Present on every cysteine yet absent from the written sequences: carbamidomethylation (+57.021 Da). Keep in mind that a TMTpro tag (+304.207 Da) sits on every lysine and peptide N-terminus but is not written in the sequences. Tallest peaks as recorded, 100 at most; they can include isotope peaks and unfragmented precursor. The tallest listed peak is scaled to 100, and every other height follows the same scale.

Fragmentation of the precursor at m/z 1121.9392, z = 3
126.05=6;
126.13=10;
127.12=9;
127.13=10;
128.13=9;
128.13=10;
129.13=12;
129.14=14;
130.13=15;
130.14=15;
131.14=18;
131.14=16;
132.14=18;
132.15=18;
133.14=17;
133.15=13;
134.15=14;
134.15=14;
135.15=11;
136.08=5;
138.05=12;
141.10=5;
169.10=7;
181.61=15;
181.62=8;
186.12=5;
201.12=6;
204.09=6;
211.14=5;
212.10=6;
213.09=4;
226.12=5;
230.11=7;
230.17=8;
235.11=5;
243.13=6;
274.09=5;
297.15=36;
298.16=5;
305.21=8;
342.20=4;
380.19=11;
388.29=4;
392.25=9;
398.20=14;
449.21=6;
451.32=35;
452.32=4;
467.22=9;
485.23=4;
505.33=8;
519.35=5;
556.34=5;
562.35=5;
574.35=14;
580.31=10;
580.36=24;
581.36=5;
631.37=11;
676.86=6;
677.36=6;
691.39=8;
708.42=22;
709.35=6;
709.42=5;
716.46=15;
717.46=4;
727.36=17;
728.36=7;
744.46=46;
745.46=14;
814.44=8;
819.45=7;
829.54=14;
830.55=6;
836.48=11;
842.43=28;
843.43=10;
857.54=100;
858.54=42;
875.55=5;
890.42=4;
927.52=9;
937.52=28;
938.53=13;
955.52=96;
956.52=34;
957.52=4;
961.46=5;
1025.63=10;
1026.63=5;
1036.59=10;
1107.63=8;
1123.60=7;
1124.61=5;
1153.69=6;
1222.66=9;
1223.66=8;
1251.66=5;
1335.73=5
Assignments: y1 +K 451.32, y2 +E 580.36, y3 +Q 708.42, y4 +Q 836.48, y5 +T 937.52, y6 +V 1036.59, y7 +A 1107.63, y8 +D 1222.66, y9 +L 1335.73, b1 +S 392.25, b2 +L 505.33, b5 +S[Phospho]GL 842.43, b6 +L 955.52, b8 +PA 1123.60, b9 +Q 1251.66, y2-H2O 562.35, y3-NH3 691.39, y4-NH3 819.45, b3-H3PO4 574.35, b4-H3PO4 631.37, b5-H3PO4 744.46, b6-H3PO4 857.54, b8-H3PO4 1025.63, b9-H3PO4 1153.69, a5 814.44, a6 927.52, internal PA-CO 141.10, internal PA 169.10, internal SL 201.12, internal LP 211.14, internal QT-H2O 212.10, internal QT 230.11, internal YA 235.11, internal LE 243.13, internal PAQ 297.15, internal LLD 342.20, internal PAQT 398.20, internal PAQTS 485.23, Imm-Y 136.08, whole tag 305.21, reporter 126.13, reporter 127.12, reporter 127.13, reporter 128.13, reporter 128.13, reporter 129.13, reporter 129.14, reporter 130.13, reporter 130.14, reporter 131.14, reporter 131.14, reporter 132.14, reporter 132.15, reporter 133.14, reporter 133.15, reporter 134.15, reporter 134.15, reporter 135.15, internal PAQ M+1 298.16, y1 M+1 452.32, y2 M+1 581.36, y3 M+1 709.42, b5-H3PO4 M+1 745.46, b5 M+1 843.43, b6-H3PO4 M+1 858.54, y5 M+1 938.53, b6 M+1 956.52, b6 M+2 957.52, b8-H3PO4 M+1 1026.63, b8 M+1 1124.61, y8 M+1 1223.66
First choice: SLS[Phospho]GLLPAQTSLEYALLDAVTQQEK [confident]
Mods: phosphorylation on S3 | Chemical formula: C134[13C]14H246N31[15N]4O50P | Calculated monoisotopic mass: 3362.7871 Da | Mass error: +2.6 ppm | Explained intensity: 82% | Taxon: Homo sapiens

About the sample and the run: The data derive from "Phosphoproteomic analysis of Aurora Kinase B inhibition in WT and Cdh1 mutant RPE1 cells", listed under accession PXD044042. Taxon: Homo sapiens. Urea lysis, reduction/alkylation, LysC/trypsin digestion, TMT16 labelling, pooling, Fe-NTA phosphopeptide enrichment, StageTip desalting; hrMS2 on Orbitrap Eclipse (flow-through fractionated by basic reverse phase for RTS-SPS-MS3). Experimental condition: strain: RPE1; material: cells; tmt mix: wild type and Cdh1 mutant, barasertib and untreated. Digested with trypsin. The measurements used Orbitrap Eclipse as the mass spectrometer and HCD for fragmentation.